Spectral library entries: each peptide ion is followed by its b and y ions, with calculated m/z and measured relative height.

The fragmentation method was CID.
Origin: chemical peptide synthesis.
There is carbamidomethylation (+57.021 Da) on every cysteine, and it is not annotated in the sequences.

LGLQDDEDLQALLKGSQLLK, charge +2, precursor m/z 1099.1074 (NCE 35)
m/z: 373.281 | y: 41 | assignment: y(3) / m/z: 412.255 | y: 58 | assignment: b(4) / m/z: 501.340 | y: 49 | assignment: y(4) /
m/z: 527.282 | y: 90 | assignment: b(5) / m/z: 588.372 | y: 93 | assignment: y(5) / m/z: 642.309 | y: 110 | assignment: b(6) /
m/z: 645.393 | y: 711 | assignment: y(6) / m/z: 656.422 | y: 46 | assignment: y(12)++ / m/z: 713.935 | y: 34 | assignment: y(13)++ /
m/z: 771.352 | y: 92 | assignment: b(7) / m/z: 773.488 | y: 731 | assignment: y(7) / m/z: 776.914 | y: 11 | assignment: b(14)++ /
m/z: 805.425 | y: 22 | assignment: b(15)++ / m/z: 835.970 | y: 138 | assignment: y(15)++ / m/z: 848.941 | y: 43 | assignment: b(16)++ /
m/z: 886.379 | y: 999 | assignment: b(8) / m/z: 886.572 | y: 999 | assignment: y(8) / m/z: 893.483 | y: 125 | assignment: y(16)++ /
m/z: 912.971 | y: 63 | assignment: b(17)++ / m/z: 969.513 | y: 122 | assignment: b(18)++ / m/z: 999.463 | y: 635 | assignment: b(9) /
m/z: 999.656 | y: 635 | assignment: y(9) / m/z: 1014.055 | y: 173 | assignment: y(18)++ / m/z: 1026.055 | y: 63 | assignment: b(19)++ /
m/z: 1070.693 | y: 754 | assignment: y(10) / m/z: 1127.521 | y: 146 | assignment: b(10) / m/z: 1198.559 | y: 530 | assignment: b(11) /
m/z: 1198.752 | y: 530 | assignment: y(11) / m/z: 1311.643 | y: 968 | assignment: b(12) / m/z: 1311.836 | y: 968 | assignment: y(12) /
m/z: 1424.727 | y: 203 | assignment: b(13) / m/z: 1426.863 | y: 302 | assignment: y(13) / m/z: 1552.822 | y: 71 | assignment: b(14) /
m/z: 1555.905 | y: 262 | assignment: y(14) / m/z: 1609.843 | y: 58 | assignment: b(15) / m/z: 1670.932 | y: 201 | assignment: y(15) /
m/z: 1696.875 | y: 59 | assignment: b(16) / m/z: 1785.959 | y: 122 | assignment: y(16) / m/z: 1824.934 | y: 63 | assignment: b(17) /
m/z: 1914.018 | y: 4 | assignment: y(17) / m/z: 1938.018 | y: 39 | assignment: b(18)

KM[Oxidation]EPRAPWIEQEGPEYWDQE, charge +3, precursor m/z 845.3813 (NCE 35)
m/z: 276.119 | y: 23 | assignment: y(2) / m/z: 276.138 | y: 23 | assignment: b(2) / m/z: 329.671 | y: 13 | assignment: b(5)++ /
m/z: 365.189 | y: 25 | assignment: b(6)++ / m/z: 391.146 | y: 59 | assignment: y(3) / m/z: 405.180 | y: 14 | assignment: b(3) /
m/z: 502.233 | y: 4 | assignment: b(4) / m/z: 506.755 | y: 76 | assignment: b(8)++ / m/z: 563.297 | y: 355 | assignment: b(9)++ /
m/z: 577.225 | y: 100 | assignment: y(4) / m/z: 627.819 | y: 112 | assignment: b(10)++ / m/z: 658.334 | y: 12 | assignment: b(5) /
m/z: 691.848 | y: 215 | assignment: b(11)++ / m/z: 729.371 | y: 17 | assignment: b(6) / m/z: 740.289 | y: 124 | assignment: y(5) /
m/z: 756.369 | y: 572 | assignment: b(12)++ / m/z: 784.880 | y: 144 | assignment: b(13)++ / m/z: 826.424 | y: 11 | assignment: b(7) /
m/z: 869.331 | y: 7 | assignment: y(6) / m/z: 897.928 | y: 517 | assignment: b(15)++ / m/z: 966.384 | y: 108 | assignment: y(7) /
m/z: 979.459 | y: 930 | assignment: b(16)++ / m/z: 1012.503 | y: 15 | assignment: b(8) / m/z: 1023.405 | y: 194 | assignment: y(8) /
m/z: 1065.482 | y: 74 | assignment: y(17)++ / m/z: 1072.499 | y: 999 | assignment: b(17)++ / m/z: 1125.587 | y: 7 | assignment: b(9) /
m/z: 1130.003 | y: 574 | assignment: y(18)++ / m/z: 1130.012 | y: 574 | assignment: b(18)++ / m/z: 1152.448 | y: 60 | assignment: y(9) /
m/z: 1194.042 | y: 359 | assignment: b(19)++ / m/z: 1203.521 | y: 35 | assignment: y(19)++ / m/z: 1254.630 | y: 3 | assignment: b(10) /
m/z: 1280.507 | y: 55 | assignment: y(10) / m/z: 1382.688 | y: 1 | assignment: b(11) / m/z: 1409.549 | y: 74 | assignment: y(11) /
m/z: 1511.731 | y: 1 | assignment: b(12) / m/z: 1522.633 | y: 25 | assignment: y(12) / m/z: 1568.753 | y: 1 | assignment: b(13) /
m/z: 1708.713 | y: 2 | assignment: y(13) / m/z: 1805.765 | y: 7 | assignment: y(14) / m/z: 1876.802 | y: 3 | assignment: y(15)

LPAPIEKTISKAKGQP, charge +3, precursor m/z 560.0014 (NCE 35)
m/z: 211.144 | y: 61 | assignment: b(2) / m/z: 215.126 | y: 4 | assignment: y(4)++ / m/z: 244.129 | y: 1 | assignment: y(2) /
m/z: 282.181 | y: 68 | assignment: b(3) / m/z: 301.151 | y: 6 | assignment: y(3) / m/z: 358.208 | y: 20 | assignment: y(7)++ /
m/z: 375.231 | y: 1 | assignment: b(7)++ / m/z: 379.234 | y: 11 | assignment: b(4) / m/z: 414.751 | y: 13 | assignment: y(8)++ /
m/z: 429.246 | y: 11 | assignment: y(4) / m/z: 465.274 | y: 29 | assignment: y(9)++ / m/z: 482.297 | y: 21 | assignment: b(9)++ /
m/z: 492.318 | y: 24 | assignment: b(5) / m/z: 500.283 | y: 45 | assignment: y(5) / m/z: 525.813 | y: 58 | assignment: b(10)++ /
m/z: 529.322 | y: 72 | assignment: y(10)++ / m/z: 589.861 | y: 54 | assignment: b(11)++ / m/z: 593.843 | y: 33 | assignment: y(11)++ /
m/z: 621.361 | y: 20 | assignment: b(6) / m/z: 625.379 | y: 15 | assignment: b(12)++ / m/z: 628.378 | y: 24 | assignment: y(6) /
m/z: 650.385 | y: 22 | assignment: y(12)++ / m/z: 689.427 | y: 53 | assignment: b(13)++ / m/z: 698.912 | y: 999 | assignment: y(13)++ /
m/z: 715.410 | y: 68 | assignment: y(7) / m/z: 717.938 | y: 35 | assignment: b(14)++ / m/z: 734.430 | y: 629 | assignment: y(14)++ /
m/z: 749.456 | y: 31 | assignment: b(7) / m/z: 781.967 | y: 618 | assignment: b(15)++ / m/z: 782.956 | y: 582 | assignment: y(15)++ /
m/z: 828.494 | y: 7 | assignment: y(8) / m/z: 850.503 | y: 8 | assignment: b(8) / m/z: 929.541 | y: 11 | assignment: y(9) /
m/z: 963.587 | y: 10 | assignment: b(9) / m/z: 1050.619 | y: 4 | assignment: b(10) / m/z: 1057.636 | y: 4 | assignment: y(10)

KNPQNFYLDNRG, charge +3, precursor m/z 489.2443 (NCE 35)
m/z: 231.109 | y: 4 | assignment: y(4)++ / m/z: 232.140 | y: 3 | assignment: y(2) / m/z: 243.145 | y: 15 | assignment: b(2) /
m/z: 287.651 | y: 221 | assignment: y(5)++ / m/z: 291.653 | y: 27 | assignment: b(5)++ / m/z: 340.198 | y: 10 | assignment: b(3) /
m/z: 346.183 | y: 94 | assignment: y(3) / m/z: 365.188 | y: 455 | assignment: b(6)++ / m/z: 369.182 | y: 156 | assignment: y(6)++ /
m/z: 442.717 | y: 52 | assignment: y(7)++ / m/z: 446.719 | y: 609 | assignment: b(7)++ / m/z: 461.210 | y: 645 | assignment: y(4) /
m/z: 468.257 | y: 38 | assignment: b(4) / m/z: 499.738 | y: 20 | assignment: y(8)++ / m/z: 503.261 | y: 244 | assignment: b(8)++ /
m/z: 560.775 | y: 103 | assignment: b(9)++ / m/z: 563.767 | y: 5 | assignment: y(9)++ / m/z: 574.294 | y: 999 | assignment: y(5) /
m/z: 582.299 | y: 142 | assignment: b(5) / m/z: 612.294 | y: 64 | assignment: y(10)++ / m/z: 617.796 | y: 7 | assignment: b(10)++ /
m/z: 669.315 | y: 19 | assignment: y(11)++ / m/z: 695.847 | y: 31 | assignment: b(11)++ / m/z: 729.368 | y: 291 | assignment: b(6) /
m/z: 737.358 | y: 425 | assignment: y(6) / m/z: 884.426 | y: 9 | assignment: y(7) / m/z: 892.431 | y: 128 | assignment: b(7) /
m/z: 998.469 | y: 1 | assignment: y(8) / m/z: 1005.515 | y: 1 | assignment: b(8)

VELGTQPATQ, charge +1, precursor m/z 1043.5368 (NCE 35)
m/z: 319.161 | y: 4 | assignment: y(3) / m/z: 342.202 | y: 24 | assignment: b(3) / m/z: 399.224 | y: 73 | assignment: b(4) /
m/z: 416.214 | y: 715 | assignment: y(4) / m/z: 500.271 | y: 33 | assignment: b(5) / m/z: 544.273 | y: 132 | assignment: y(5) /
m/z: 628.330 | y: 999 | assignment: b(6) / m/z: 645.320 | y: 45 | assignment: y(6) / m/z: 702.342 | y: 126 | assignment: y(7) /
m/z: 725.383 | y: 30 | assignment: b(7) / m/z: 796.420 | y: 322 | assignment: b(8) / m/z: 815.426 | y: 643 | assignment: y(8) /
m/z: 897.468 | y: 589 | assignment: b(9) / m/z: 944.468 | y: 14 | assignment: y(9)

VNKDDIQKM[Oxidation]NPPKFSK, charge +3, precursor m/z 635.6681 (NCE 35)
m/z: 214.119 | y: 48 | assignment: b(2) / m/z: 229.124 | y: 4 | assignment: b(4)++ / m/z: 234.145 | y: 33 | assignment: y(2) /
m/z: 255.158 | y: 2 | assignment: y(4)++ / m/z: 342.214 | y: 27 | assignment: b(3) / m/z: 343.179 | y: 37 | assignment: b(6)++ /
m/z: 352.211 | y: 59 | assignment: y(6)++ / m/z: 381.213 | y: 66 | assignment: y(3) / m/z: 407.209 | y: 6 | assignment: b(7)++ /
m/z: 409.232 | y: 16 | assignment: y(7)++ / m/z: 457.241 | y: 87 | assignment: b(4) / m/z: 471.256 | y: 23 | assignment: b(8)++ /
m/z: 482.750 | y: 66 | assignment: y(8)++ / m/z: 509.308 | y: 59 | assignment: y(4) / m/z: 544.774 | y: 86 | assignment: b(9)++ /
m/z: 546.797 | y: 154 | assignment: y(9)++ / m/z: 572.267 | y: 204 | assignment: b(5) / m/z: 601.795 | y: 204 | assignment: b(10)++ /
m/z: 606.361 | y: 200 | assignment: y(5) / m/z: 610.826 | y: 58 | assignment: y(10)++ / m/z: 650.322 | y: 40 | assignment: b(11)++ /
m/z: 667.368 | y: 184 | assignment: y(11)++ / m/z: 685.352 | y: 218 | assignment: b(6) / m/z: 703.414 | y: 426 | assignment: y(6) /
m/z: 724.882 | y: 302 | assignment: y(12)++ / m/z: 762.896 | y: 110 | assignment: b(13)++ / m/z: 782.395 | y: 920 | assignment: y(13)++ /
m/z: 813.410 | y: 106 | assignment: b(7) / m/z: 817.457 | y: 168 | assignment: y(7) / m/z: 836.430 | y: 100 | assignment: b(14)++ /
m/z: 846.443 | y: 999 | assignment: y(14)++ / m/z: 879.946 | y: 241 | assignment: b(15)++ / m/z: 903.464 | y: 190 | assignment: y(15)++ /
m/z: 941.505 | y: 125 | assignment: b(8) / m/z: 964.492 | y: 85 | assignment: y(8) / m/z: 1088.541 | y: 9 | assignment: b(9) /
m/z: 1092.587 | y: 19 | assignment: y(9) / m/z: 1202.583 | y: 26 | assignment: b(10) / m/z: 1220.646 | y: 5 | assignment: y(10) /
m/z: 1299.636 | y: 2 | assignment: b(11) / m/z: 1333.730 | y: 4 | assignment: y(11) / m/z: 1448.757 | y: 2 | assignment: y(12)

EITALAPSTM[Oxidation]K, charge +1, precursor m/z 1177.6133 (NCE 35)
m/z: 395.196 | y: 21 | assignment: y(3) / m/z: 415.219 | y: 21 | assignment: b(4) / m/z: 482.228 | y: 15 | assignment: y(4) /
m/z: 528.303 | y: 9 | assignment: b(5) / m/z: 579.281 | y: 999 | assignment: y(5) / m/z: 599.340 | y: 92 | assignment: b(6) /
m/z: 650.318 | y: 236 | assignment: y(6) / m/z: 696.393 | y: 15 | assignment: b(7) / m/z: 763.402 | y: 97 | assignment: y(7) /
m/z: 783.425 | y: 12 | assignment: b(8) / m/z: 834.439 | y: 86 | assignment: y(8) / m/z: 884.472 | y: 67 | assignment: b(9) /
m/z: 935.487 | y: 115 | assignment: y(9) / m/z: 1031.508 | y: 48 | assignment: b(10) / m/z: 1048.571 | y: 33 | assignment: y(10)

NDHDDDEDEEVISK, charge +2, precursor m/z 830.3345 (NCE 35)
m/z: 234.145 | y: 22 | assignment: y(2) / m/z: 347.229 | y: 108 | assignment: y(3) / m/z: 367.136 | y: 34 | assignment: b(3) /
m/z: 410.208 | y: 3 | assignment: y(7)++ / m/z: 421.133 | y: 5 | assignment: b(7)++ / m/z: 446.297 | y: 85 | assignment: y(4) /
m/z: 482.163 | y: 43 | assignment: b(4) / m/z: 532.243 | y: 2 | assignment: y(9)++ / m/z: 543.168 | y: 16 | assignment: b(9)++ /
m/z: 575.340 | y: 68 | assignment: y(5) / m/z: 589.757 | y: 16 | assignment: y(10)++ / m/z: 597.190 | y: 61 | assignment: b(5) /
m/z: 607.689 | y: 32 | assignment: b(10)++ / m/z: 647.270 | y: 9 | assignment: y(11)++ / m/z: 657.224 | y: 33 | assignment: b(11)++ /
m/z: 704.383 | y: 134 | assignment: y(6) / m/z: 712.217 | y: 118 | assignment: b(6) / m/z: 713.766 | y: 51 | assignment: b(12)++ /
m/z: 715.799 | y: 999 | assignment: y(12)++ / m/z: 757.282 | y: 50 | assignment: b(13)++ / m/z: 773.313 | y: 102 | assignment: y(13)++ /
m/z: 819.409 | y: 74 | assignment: y(7) / m/z: 841.259 | y: 28 | assignment: b(7) / m/z: 948.452 | y: 129 | assignment: y(8) /
m/z: 956.286 | y: 112 | assignment: b(8) / m/z: 1063.479 | y: 113 | assignment: y(9) / m/z: 1085.329 | y: 60 | assignment: b(9) /
m/z: 1178.506 | y: 173 | assignment: y(10) / m/z: 1214.372 | y: 142 | assignment: b(10) / m/z: 1293.533 | y: 328 | assignment: y(11) /
m/z: 1313.440 | y: 199 | assignment: b(11) / m/z: 1426.524 | y: 185 | assignment: b(12) / m/z: 1430.592 | y: 18 | assignment: y(12) /
m/z: 1513.556 | y: 24 | assignment: b(13)

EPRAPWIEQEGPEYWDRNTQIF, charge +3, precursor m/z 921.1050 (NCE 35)
m/z: 276.150 | y: 1 | assignment: b(5)++ / m/z: 279.170 | y: 30 | assignment: y(2) / m/z: 369.190 | y: 4 | assignment: b(6)++ /
m/z: 383.204 | y: 3 | assignment: b(3) / m/z: 407.229 | y: 9 | assignment: y(3) / m/z: 425.732 | y: 5 | assignment: b(7)++ /
m/z: 447.227 | y: 3 | assignment: y(7)++ / m/z: 454.241 | y: 7 | assignment: b(4) / m/z: 490.253 | y: 4 | assignment: b(8)++ /
m/z: 508.277 | y: 5 | assignment: y(4) / m/z: 540.267 | y: 7 | assignment: y(8)++ / m/z: 551.294 | y: 3 | assignment: b(5) /
m/z: 554.283 | y: 12 | assignment: b(9)++ / m/z: 618.804 | y: 38 | assignment: b(10)++ / m/z: 621.799 | y: 7 | assignment: y(9)++ /
m/z: 622.320 | y: 7 | assignment: y(5) / m/z: 647.315 | y: 24 | assignment: b(11)++ / m/z: 686.320 | y: 1 | assignment: y(10)++ /
m/z: 695.841 | y: 4 | assignment: b(12)++ / m/z: 734.846 | y: 60 | assignment: y(11)++ / m/z: 737.373 | y: 25 | assignment: b(6) /
m/z: 760.362 | y: 37 | assignment: b(13)++ / m/z: 763.357 | y: 26 | assignment: y(12)++ / m/z: 778.421 | y: 34 | assignment: y(6) /
m/z: 850.457 | y: 48 | assignment: b(7) / m/z: 891.908 | y: 19 | assignment: y(14)++ / m/z: 893.448 | y: 49 | assignment: y(7) /
m/z: 934.934 | y: 67 | assignment: b(15)++ / m/z: 956.429 | y: 16 | assignment: y(15)++ / m/z: 979.500 | y: 23 | assignment: b(8) /
m/z: 992.447 | y: 31 | assignment: b(16)++ / m/z: 1012.971 | y: 20 | assignment: y(16)++ / m/z: 1070.498 | y: 48 | assignment: b(17)++ /
m/z: 1079.527 | y: 59 | assignment: y(8) / m/z: 1106.011 | y: 11 | assignment: y(17)++ / m/z: 1107.558 | y: 23 | assignment: b(9) /
m/z: 1127.519 | y: 72 | assignment: b(18)++ / m/z: 1154.537 | y: 24 | assignment: y(18)++ / m/z: 1178.043 | y: 95 | assignment: b(19)++ /
m/z: 1236.601 | y: 45 | assignment: b(10) / m/z: 1242.072 | y: 999 | assignment: b(20)++ / m/z: 1242.590 | y: 999 | assignment: y(9) /
m/z: 1268.106 | y: 1 | assignment: y(20)++ / m/z: 1293.622 | y: 34 | assignment: b(11) / m/z: 1298.614 | y: 71 | assignment: b(21)++ /
m/z: 1316.633 | y: 7 | assignment: y(21)++ / m/z: 1371.633 | y: 1 | assignment: y(10) / m/z: 1390.675 | y: 1 | assignment: b(12) /
m/z: 1468.686 | y: 16 | assignment: y(11) / m/z: 1519.718 | y: 4 | assignment: b(13) / m/z: 1525.707 | y: 20 | assignment: y(12) /
m/z: 1654.750 | y: 5 | assignment: y(13) / m/z: 1682.781 | y: 1 | assignment: b(14) / m/z: 1782.808 | y: 1 | assignment: y(14) /
m/z: 1911.851 | y: 1 | assignment: y(15) / m/z: 1983.887 | y: 1 | assignment: b(16)